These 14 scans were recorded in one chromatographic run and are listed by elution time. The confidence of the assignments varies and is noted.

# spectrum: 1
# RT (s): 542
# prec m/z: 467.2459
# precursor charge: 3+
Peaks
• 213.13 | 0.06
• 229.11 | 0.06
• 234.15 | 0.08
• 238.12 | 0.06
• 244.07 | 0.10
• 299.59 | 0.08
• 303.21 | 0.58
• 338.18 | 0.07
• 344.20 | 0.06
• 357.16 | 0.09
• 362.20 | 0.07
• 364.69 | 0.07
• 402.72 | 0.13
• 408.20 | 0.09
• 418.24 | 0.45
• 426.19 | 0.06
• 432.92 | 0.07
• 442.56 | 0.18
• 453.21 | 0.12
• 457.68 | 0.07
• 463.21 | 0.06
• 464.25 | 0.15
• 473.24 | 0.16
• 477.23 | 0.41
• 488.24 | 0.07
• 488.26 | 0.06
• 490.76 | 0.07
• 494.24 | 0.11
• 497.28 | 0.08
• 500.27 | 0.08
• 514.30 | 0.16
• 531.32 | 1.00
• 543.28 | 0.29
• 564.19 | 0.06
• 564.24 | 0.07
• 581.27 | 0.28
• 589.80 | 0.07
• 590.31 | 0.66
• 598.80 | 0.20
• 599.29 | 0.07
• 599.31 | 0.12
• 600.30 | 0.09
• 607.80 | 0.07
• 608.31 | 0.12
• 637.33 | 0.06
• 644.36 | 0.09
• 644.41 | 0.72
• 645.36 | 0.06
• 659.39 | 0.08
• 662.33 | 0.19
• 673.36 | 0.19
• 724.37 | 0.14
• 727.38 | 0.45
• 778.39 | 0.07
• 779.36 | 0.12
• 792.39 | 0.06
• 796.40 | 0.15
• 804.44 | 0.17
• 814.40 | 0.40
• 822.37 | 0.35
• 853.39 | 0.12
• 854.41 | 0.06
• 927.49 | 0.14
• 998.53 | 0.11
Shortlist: no confident match

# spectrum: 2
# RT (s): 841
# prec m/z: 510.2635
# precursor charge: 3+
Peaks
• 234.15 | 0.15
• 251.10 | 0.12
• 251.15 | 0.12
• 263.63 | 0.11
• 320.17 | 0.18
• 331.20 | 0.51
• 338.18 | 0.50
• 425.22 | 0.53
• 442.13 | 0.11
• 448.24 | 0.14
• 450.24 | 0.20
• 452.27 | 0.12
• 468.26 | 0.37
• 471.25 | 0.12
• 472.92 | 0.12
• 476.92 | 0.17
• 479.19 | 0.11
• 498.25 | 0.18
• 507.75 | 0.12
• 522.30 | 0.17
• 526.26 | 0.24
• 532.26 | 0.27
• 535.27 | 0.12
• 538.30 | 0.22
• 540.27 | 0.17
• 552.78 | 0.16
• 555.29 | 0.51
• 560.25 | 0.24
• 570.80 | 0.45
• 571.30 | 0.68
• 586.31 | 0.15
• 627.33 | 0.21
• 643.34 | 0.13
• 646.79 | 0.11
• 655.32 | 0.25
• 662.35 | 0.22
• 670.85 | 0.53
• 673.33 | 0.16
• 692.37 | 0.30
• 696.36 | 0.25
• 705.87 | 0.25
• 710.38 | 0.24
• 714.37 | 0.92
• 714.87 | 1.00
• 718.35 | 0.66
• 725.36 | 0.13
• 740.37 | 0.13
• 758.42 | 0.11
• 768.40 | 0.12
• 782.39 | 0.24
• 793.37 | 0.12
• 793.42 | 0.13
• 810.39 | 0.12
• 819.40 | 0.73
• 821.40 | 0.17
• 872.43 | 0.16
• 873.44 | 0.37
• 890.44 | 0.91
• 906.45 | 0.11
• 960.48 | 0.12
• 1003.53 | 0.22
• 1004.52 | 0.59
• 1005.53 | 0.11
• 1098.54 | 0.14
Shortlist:
- TSSIHLATYSHP(+15.99)AK | moderate
Annotation: int. YS 251.10, int. IH 251.15, b5^2 263.63, b6^2 320.17, y3 331.20, int. SIH 338.18, int. SSIH 425.22, y4 468.26, b5 526.26, y5 555.29, y10^2 570.80, y11^2 627.33, y12^2 670.85, b7-18 692.37, b7 710.38, y13^2 714.37, y13^2 M+1 714.87, y6 718.35, b8-18 793.42, y7 819.40, y8-18 872.43, y8 890.44, y9 1003.53

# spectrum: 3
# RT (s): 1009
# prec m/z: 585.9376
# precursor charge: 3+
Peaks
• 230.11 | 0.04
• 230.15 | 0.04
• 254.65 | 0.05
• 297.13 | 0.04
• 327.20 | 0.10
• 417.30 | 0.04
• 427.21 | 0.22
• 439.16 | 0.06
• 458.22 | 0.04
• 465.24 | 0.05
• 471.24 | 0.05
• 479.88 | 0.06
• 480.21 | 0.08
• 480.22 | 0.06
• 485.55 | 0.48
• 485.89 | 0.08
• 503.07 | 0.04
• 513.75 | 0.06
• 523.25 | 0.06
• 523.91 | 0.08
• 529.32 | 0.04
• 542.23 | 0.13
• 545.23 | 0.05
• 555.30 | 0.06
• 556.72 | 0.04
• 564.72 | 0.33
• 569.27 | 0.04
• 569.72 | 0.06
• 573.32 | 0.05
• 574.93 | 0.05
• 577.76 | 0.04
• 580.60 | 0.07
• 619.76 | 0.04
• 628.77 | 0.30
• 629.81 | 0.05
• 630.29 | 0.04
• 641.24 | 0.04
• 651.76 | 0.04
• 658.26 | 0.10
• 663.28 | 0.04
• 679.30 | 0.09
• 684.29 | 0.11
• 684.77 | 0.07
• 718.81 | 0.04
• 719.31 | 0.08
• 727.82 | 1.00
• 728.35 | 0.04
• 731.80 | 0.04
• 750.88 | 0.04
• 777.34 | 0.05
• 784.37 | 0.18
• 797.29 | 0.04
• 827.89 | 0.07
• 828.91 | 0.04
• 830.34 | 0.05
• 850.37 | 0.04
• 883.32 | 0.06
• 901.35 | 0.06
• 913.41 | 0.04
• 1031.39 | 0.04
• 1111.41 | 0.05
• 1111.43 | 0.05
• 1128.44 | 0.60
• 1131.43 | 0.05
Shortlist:
- TSLPSK(+14.02)PMNEDDHDR | low
Annotation: int. PSK(+14.02) 327.20, y3 427.21, y12^3 485.55, y13^3 523.25, y4 542.23, int. PSK(+14.02)PM 555.30, y9^2 564.72, y11^2 679.30, y12-18^2 718.81, y12-17^2 719.31, y12^2 727.82, y13^2 784.37, y14^2 827.89, y7-17 883.32, y8 1031.39, y9-17 1111.41, y9 1128.44

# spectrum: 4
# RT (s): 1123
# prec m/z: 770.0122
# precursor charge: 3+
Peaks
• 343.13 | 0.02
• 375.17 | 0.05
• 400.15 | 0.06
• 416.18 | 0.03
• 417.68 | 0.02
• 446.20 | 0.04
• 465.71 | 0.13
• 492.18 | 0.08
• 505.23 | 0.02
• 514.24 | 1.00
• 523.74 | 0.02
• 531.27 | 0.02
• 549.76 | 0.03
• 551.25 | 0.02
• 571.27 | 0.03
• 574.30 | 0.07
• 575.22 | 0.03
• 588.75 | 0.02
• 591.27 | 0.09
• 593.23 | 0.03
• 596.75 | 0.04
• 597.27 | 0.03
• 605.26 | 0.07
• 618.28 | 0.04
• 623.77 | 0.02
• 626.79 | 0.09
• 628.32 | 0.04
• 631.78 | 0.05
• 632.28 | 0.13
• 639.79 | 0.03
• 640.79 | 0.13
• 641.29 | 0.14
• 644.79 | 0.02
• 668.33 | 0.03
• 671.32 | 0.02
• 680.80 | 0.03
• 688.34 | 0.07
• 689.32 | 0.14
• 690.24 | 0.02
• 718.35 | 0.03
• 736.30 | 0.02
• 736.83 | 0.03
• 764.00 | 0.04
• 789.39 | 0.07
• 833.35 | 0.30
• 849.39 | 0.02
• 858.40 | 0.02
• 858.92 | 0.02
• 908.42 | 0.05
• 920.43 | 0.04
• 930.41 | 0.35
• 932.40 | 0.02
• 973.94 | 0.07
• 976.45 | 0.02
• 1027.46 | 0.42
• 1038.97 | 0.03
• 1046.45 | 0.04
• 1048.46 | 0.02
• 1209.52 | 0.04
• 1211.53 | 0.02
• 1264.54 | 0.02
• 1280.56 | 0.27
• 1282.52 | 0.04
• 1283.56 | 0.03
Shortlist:
- SGSQ(+0.98)MTNKPNYAPPPGAAHHDE with an M+1 precursor | high
Calculated mass: 2306.0022 Da | Explained intensity: 79%
Annotation: b4-18 343.13, int. PNY 375.17, y3 400.15, int. PNYA 446.20, y9^2 465.71, b5 492.18, y10-18^2 505.23, y10^2 514.24, b10^2 523.74, int. PPGAAH 531.27, y11^2 549.76, int. PGAAHH 571.27, b6-18 575.22, b6 593.23, b11-17^2 596.75, b11^2 605.26, b12-18^2 631.78, b12-17^2 632.28, b12^2 640.79, b12^2 M+1 641.29, b13-17^2 680.80, b13^2 689.32, b7-17 690.24, y7 736.30, y14^2 736.83, precursor-17^3 764.00, y8 833.35, y16-17^2 849.39, y17^2 908.42, y9 930.41, y18^2 973.94, y10 1027.46, b10 1046.45, b11 1209.52, b12 1280.56

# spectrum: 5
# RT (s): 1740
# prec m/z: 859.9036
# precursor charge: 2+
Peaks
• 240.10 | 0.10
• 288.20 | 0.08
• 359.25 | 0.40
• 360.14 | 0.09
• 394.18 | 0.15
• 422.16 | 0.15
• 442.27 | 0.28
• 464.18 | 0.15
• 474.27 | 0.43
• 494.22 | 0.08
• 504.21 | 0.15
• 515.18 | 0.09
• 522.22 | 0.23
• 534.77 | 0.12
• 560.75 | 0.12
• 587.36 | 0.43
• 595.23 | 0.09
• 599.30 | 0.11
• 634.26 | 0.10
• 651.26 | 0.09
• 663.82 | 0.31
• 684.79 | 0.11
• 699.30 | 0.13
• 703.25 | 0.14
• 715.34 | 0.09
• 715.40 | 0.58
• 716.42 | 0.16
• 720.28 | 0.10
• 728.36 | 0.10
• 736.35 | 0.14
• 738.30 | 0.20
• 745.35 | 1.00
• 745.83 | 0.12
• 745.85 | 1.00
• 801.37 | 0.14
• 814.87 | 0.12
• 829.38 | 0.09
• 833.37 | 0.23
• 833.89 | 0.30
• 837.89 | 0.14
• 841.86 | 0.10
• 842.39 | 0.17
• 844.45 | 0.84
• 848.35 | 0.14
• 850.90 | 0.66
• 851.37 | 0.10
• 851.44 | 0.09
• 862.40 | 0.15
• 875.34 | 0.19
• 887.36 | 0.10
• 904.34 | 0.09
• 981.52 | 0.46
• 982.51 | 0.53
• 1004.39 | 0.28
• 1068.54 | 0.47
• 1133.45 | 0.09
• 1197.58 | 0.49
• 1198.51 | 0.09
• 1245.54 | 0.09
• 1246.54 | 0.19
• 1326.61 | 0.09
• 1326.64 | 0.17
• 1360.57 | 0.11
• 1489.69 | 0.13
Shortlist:
- TQYEESHEQIDALR | moderate
Annotation: y2 288.20, y3 359.25, int. YEE 422.16, y4 474.27, a4 494.22, b4-18 504.21, b4 522.22, y9^2 534.77, y5 587.36, y10^2 599.30, b5 651.26, y11^2 663.82, y6 715.40, b6-18 720.28, y12-18^2 736.35, b6 738.30, y12^2 745.35, y12^2 M+1 745.85, y7 844.45, precursor-18^2 850.90, b7 875.34, y8 981.52, b8 1004.39, y9 1068.54, y10 1197.58, b10 1245.54, y11 1326.64, b11 1360.57, y12 1489.69

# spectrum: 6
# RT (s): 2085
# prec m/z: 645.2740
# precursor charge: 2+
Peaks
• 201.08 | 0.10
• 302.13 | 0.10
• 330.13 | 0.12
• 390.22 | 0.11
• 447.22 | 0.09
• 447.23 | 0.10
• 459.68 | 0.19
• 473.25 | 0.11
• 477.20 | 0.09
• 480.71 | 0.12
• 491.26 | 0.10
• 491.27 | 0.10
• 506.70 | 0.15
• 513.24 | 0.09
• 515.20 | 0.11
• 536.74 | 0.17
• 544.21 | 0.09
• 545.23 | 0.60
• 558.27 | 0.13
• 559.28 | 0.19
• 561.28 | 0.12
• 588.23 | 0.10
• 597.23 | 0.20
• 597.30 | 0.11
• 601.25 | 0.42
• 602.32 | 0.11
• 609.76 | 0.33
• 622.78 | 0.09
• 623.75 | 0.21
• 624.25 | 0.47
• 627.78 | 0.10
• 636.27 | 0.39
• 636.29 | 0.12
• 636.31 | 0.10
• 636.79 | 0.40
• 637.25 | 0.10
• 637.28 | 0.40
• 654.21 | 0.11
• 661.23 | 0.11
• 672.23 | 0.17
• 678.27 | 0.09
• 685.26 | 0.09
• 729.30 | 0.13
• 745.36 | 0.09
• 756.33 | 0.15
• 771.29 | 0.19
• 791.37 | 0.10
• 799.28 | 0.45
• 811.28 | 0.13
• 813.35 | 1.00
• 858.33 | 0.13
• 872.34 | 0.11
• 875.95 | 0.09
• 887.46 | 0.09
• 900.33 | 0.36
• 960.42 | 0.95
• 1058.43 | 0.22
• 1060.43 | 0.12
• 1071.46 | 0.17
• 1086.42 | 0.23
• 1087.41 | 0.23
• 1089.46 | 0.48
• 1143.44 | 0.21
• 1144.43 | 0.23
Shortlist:
- AEEFGNETWGK with a sodium ion in place of a proton (+21.982 Da) (unlocalised) | high
Annotation: b2 201.08, a3 302.13, b3 330.13, y3 390.22, y4-18 473.25, b4 477.20, y8^2 480.71, y4 491.26, y9^2 545.23, y10-17^2 601.25, y10^2 609.76, precursor-18^2 636.27, y6 756.33, a7 771.29, b7 799.28, y7 813.35, a8 872.34, b8 900.33, y8 960.42, y9-18 1071.46, b9 1086.42, y9 1089.46, b10 1143.44, b10 M+1 1144.43

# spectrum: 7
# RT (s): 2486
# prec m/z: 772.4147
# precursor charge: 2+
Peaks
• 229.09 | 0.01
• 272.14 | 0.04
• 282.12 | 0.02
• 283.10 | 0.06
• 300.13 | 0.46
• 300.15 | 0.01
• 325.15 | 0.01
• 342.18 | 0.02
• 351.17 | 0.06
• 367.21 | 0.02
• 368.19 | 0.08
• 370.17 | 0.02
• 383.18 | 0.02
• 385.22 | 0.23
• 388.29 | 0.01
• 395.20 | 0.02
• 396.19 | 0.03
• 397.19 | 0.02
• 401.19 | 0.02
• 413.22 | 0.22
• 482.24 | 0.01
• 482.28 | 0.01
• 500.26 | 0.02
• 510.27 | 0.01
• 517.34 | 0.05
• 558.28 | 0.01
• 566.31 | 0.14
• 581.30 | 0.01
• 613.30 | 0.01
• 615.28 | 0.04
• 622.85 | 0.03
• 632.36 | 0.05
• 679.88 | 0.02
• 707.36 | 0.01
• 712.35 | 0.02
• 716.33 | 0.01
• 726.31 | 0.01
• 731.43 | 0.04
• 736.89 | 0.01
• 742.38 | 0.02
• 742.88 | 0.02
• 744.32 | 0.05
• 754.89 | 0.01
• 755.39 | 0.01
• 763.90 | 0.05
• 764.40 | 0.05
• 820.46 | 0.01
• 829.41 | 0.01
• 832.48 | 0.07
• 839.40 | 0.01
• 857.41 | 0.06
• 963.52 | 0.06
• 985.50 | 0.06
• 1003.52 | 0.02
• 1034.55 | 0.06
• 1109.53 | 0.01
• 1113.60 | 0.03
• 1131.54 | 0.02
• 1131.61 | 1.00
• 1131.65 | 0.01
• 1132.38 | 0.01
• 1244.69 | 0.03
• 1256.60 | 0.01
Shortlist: no confident match

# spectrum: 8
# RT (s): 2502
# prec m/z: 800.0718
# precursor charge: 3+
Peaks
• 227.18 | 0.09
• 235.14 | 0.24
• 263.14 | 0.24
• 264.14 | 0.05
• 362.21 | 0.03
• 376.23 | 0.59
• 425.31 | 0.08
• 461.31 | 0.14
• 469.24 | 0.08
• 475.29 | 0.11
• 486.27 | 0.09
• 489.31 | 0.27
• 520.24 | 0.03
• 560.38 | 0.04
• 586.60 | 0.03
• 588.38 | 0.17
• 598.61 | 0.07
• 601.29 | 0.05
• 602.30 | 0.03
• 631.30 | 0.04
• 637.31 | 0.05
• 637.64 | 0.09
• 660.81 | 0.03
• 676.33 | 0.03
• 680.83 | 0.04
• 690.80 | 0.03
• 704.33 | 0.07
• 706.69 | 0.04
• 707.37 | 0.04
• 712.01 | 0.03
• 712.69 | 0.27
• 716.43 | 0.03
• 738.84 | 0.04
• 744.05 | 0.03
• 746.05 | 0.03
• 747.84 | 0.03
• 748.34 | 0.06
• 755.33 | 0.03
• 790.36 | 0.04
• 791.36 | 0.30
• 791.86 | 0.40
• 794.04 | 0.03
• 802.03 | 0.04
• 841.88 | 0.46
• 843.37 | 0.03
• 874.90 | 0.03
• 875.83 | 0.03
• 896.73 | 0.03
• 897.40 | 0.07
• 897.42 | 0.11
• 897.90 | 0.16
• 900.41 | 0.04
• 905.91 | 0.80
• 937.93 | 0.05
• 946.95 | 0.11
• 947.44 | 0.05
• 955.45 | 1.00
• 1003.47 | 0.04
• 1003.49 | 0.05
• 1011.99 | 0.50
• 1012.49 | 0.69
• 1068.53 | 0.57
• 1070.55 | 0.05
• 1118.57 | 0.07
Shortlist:
- YVLLVQTSSSSYRPGD(-18.01)DMELR | very low
- YVLLVQTSSSSYRPGDD(-18.01)MELR | very low
- YVLLVQTSSSSYRPGDDME(-18.01)LR | very low
- YVLLVQTSSSS(-18.01)YRPGDDMELR | very low
Annotation for the first candidate: int. LL 227.18, a2 235.14, b2 263.14, b3 376.23, b4 489.31, a5 560.38, b5 588.38, y11^2 660.81, y12^2 704.33, y19^3 712.69, b6 716.43, y13-18^2 738.84, y13^2 747.84, y14^2 791.36, y14^2 M+1 791.86, y15^2 841.88, y16-17^2 897.40, y16^2 905.91, y17^2 955.45, y18-17^2 1003.47, y18^2 1011.99, y18^2 M+1 1012.49, y19^2 1068.53

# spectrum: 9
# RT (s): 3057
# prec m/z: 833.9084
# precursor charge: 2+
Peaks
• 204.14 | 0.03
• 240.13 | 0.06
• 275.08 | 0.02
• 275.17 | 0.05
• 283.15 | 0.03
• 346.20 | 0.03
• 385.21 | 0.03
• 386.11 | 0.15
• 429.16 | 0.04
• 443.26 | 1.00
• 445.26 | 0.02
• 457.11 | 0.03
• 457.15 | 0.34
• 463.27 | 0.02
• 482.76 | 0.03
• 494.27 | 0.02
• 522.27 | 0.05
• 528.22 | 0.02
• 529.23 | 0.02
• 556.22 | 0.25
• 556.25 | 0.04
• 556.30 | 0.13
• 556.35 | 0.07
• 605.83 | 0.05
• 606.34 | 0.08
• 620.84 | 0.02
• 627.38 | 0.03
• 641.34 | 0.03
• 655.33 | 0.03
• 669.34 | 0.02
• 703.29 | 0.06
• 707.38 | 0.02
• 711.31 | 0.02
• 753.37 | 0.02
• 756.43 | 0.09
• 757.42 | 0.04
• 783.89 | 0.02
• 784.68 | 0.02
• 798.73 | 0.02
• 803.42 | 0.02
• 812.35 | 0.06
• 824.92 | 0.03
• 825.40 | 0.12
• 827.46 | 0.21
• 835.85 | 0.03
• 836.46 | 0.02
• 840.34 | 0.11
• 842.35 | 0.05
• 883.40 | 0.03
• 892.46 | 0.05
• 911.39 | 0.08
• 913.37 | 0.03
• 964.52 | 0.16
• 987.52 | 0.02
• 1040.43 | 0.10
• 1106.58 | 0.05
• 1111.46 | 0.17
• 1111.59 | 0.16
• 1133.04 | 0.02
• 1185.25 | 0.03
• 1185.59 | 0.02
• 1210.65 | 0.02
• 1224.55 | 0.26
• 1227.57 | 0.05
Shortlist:
- C(+57.02)NQ(-17.03)AVFHAEAIPAAGK | low
- C(+57.02)N(-17.03)QAVFHAEAIPAAGK | very low
Annotation for the first candidate: y2 204.14, int. PAA 240.13, b2 275.08, y3 275.17, y4 346.20, int. AEAI 385.21, b3 386.11, y5 443.26, b4 457.15, y10^2 482.76, a5 528.22, b5 556.22, y11^2 556.30, y6 556.35, y12^2 605.83, y7 627.38, y13^2 641.34, b6 703.29, y8 756.43, a7 812.35, precursor-17^2 825.40, y9 827.46, b7 840.34, b8 911.39, y10 964.52, b9 1040.43, b10 1111.46, y11 1111.59, y12 1210.65, b11 1224.55

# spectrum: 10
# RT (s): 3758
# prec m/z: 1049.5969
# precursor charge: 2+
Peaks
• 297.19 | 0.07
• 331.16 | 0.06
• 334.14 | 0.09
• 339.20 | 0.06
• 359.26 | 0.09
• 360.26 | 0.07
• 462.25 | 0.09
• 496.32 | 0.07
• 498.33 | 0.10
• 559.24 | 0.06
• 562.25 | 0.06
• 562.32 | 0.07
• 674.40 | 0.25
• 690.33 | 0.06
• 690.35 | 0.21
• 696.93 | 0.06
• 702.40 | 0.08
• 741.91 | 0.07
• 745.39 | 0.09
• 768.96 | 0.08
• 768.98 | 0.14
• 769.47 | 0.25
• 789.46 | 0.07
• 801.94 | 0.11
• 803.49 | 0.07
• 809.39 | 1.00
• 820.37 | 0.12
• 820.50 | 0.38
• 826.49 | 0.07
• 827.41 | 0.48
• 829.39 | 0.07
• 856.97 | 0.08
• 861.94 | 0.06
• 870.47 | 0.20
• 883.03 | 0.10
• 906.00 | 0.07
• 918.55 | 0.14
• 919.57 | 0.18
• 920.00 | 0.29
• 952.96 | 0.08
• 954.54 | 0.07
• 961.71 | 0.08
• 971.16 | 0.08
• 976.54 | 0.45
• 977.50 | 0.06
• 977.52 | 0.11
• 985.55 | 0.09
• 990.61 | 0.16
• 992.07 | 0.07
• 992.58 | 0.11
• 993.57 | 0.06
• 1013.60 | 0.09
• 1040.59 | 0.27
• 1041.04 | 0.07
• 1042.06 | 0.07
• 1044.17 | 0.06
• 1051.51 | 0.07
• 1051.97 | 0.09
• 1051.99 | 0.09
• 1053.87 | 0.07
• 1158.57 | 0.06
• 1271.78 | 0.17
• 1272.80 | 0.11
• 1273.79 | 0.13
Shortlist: unassigned

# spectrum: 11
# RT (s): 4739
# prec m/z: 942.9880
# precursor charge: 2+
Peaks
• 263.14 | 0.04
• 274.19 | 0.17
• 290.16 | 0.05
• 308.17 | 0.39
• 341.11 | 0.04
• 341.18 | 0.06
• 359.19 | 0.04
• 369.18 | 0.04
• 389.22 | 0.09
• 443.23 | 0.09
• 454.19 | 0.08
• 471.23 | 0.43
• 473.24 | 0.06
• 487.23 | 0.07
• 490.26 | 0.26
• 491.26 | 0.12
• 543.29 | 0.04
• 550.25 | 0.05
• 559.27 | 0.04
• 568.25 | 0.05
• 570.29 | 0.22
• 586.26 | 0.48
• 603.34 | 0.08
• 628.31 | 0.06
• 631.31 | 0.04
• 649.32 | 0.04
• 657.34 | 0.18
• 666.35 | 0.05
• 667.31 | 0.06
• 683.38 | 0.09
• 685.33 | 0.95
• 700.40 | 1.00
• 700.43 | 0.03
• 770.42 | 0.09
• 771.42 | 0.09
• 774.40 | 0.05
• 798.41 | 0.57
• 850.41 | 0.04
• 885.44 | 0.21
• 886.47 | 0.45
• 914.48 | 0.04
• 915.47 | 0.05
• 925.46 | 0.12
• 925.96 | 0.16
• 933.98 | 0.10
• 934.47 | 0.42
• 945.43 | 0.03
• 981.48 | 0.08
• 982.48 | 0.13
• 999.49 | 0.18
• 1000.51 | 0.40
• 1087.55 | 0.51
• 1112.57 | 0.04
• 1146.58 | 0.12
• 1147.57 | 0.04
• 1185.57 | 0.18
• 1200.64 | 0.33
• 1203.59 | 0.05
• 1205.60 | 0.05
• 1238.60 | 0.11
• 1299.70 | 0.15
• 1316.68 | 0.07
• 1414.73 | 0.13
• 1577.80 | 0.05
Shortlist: not identified

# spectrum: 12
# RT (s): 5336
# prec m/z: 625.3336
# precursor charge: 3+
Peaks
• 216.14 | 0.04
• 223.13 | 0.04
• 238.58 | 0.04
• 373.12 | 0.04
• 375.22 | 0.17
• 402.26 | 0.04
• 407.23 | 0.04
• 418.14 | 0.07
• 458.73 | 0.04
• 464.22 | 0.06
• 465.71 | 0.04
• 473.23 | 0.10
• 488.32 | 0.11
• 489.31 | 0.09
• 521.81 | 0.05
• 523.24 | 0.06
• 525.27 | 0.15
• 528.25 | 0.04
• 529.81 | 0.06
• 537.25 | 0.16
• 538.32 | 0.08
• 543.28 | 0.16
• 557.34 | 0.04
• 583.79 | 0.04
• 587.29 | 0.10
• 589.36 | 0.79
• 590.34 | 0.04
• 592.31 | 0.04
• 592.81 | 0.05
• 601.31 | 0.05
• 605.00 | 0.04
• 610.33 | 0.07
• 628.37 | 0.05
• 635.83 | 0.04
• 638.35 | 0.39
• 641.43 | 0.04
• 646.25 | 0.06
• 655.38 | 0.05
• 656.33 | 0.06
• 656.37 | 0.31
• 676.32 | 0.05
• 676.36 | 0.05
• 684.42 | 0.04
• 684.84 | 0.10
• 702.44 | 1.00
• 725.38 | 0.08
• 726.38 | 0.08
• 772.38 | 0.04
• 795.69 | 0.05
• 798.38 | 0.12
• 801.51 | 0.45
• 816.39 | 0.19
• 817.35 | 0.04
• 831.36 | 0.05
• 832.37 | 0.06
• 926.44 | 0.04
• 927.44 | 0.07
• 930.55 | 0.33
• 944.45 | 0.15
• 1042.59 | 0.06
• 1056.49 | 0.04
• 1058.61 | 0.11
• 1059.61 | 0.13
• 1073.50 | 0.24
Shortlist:
- ELK(+57.02)DIC(+57.02)QEVLTLLDK | low
- (+57.02)-ELKDIC(+57.02)QEVLTLLDK | very low
Annotation for the first candidate: y3 375.22, int. C(+57.02)QE 418.14, b7-17^2 464.22, b4-18 525.27, b8-18^2 528.25, y9^2 529.81, b8^2 537.25, b4 543.28, y5 589.36, y10-17^2 601.31, b5-18 638.35, b5 656.37, y6-18 684.42, b11-18^2 684.84, y6 702.44, b6-18 798.38, y7 801.51, b6 816.39, b7-18 926.44, y8 930.55, b7 944.45, y9 1058.61, y9 M+1 1059.61, b8 1073.50

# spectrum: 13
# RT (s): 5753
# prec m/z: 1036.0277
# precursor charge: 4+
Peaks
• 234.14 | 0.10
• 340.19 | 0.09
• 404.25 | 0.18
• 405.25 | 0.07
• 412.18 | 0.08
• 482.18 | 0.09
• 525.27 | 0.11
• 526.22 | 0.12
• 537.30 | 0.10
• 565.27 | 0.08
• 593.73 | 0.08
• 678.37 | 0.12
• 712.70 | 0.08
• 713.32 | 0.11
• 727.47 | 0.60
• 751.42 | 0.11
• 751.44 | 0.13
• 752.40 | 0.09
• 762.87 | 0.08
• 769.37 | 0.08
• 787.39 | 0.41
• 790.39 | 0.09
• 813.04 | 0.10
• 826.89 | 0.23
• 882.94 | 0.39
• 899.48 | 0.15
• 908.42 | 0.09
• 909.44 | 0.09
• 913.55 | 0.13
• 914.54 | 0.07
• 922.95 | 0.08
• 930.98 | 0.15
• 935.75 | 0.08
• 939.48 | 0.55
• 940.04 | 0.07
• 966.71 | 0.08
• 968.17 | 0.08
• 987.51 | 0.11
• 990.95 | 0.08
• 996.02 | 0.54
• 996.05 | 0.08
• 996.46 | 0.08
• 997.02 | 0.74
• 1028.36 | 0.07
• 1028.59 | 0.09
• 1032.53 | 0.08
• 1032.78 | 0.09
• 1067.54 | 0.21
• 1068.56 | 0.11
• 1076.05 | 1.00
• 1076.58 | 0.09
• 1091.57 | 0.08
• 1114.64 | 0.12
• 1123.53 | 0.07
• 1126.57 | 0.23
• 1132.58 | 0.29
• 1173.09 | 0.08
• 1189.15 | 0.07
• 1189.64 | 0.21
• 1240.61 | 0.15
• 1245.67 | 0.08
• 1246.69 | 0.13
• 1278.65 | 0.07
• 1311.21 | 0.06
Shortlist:
- ESLDDKVPE(+14.02)VNPNAELILPPC(+57.02)PISQQESNWPLLAVSK | very low
Annotation: y2 234.14, int. VPE(+14.02) 340.19, y4 404.25, int. PNAE 412.18, y7 727.47, b7-18 769.37, b7 787.39, b16^2 882.94, y8 913.55, b17-17^2 930.98, b17^2 939.48, b18-17^2 987.51, b18^2 996.02, y19-17^2 1067.54, y19^2 1076.05, y10 1114.64, b10 1126.57, y20^2 1132.58, b21^2 1173.09, y21^2 1189.15, b11 1240.61, y22^2 1245.67

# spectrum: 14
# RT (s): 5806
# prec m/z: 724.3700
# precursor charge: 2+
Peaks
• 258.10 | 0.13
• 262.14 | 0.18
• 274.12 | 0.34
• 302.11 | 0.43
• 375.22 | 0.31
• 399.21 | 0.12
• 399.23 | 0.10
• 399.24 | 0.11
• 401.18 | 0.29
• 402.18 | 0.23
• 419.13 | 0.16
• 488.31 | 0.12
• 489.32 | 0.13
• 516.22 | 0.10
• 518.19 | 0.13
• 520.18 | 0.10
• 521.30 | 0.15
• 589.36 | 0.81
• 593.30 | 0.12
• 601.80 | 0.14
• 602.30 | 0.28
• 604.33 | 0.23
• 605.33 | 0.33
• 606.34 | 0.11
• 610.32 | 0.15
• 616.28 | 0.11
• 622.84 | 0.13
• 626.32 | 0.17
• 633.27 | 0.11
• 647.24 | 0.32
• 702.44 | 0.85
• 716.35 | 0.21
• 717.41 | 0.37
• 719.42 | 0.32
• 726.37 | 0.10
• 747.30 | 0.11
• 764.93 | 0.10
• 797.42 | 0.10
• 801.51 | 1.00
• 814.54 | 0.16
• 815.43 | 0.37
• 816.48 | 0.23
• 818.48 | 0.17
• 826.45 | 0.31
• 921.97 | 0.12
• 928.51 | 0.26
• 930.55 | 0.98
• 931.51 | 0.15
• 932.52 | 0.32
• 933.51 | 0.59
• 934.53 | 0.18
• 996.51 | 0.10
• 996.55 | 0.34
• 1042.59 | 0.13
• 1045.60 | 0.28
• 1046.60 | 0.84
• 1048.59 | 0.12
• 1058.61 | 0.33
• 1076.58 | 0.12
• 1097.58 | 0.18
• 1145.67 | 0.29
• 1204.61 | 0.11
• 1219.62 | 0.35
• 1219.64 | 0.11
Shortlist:
- DIC(+57.02)Q(+0.98)EVLTLLDK | very high
Calculated mass: 1446.7276 Da | Explained intensity: 33%
Annotation: y2 262.14, y3 375.22, int. C(+57.02)Q(+0.98)E 419.13, y4 488.31, b4 518.19, y5 589.36, y10-17^2 601.80, y10^2 610.32, b5 647.24, y6 702.44, y7 801.51, y8 930.55, y10 1219.62

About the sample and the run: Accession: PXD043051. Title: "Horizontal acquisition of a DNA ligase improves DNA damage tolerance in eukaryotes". The sample analysed here came from Adineta vaga. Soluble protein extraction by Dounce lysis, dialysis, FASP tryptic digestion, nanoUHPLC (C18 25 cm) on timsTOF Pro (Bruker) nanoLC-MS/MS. Experimental condition: material: whole animal soluble protein extract. The proteins were cleaved with trypsin. Which instrument? timsTOF Pro.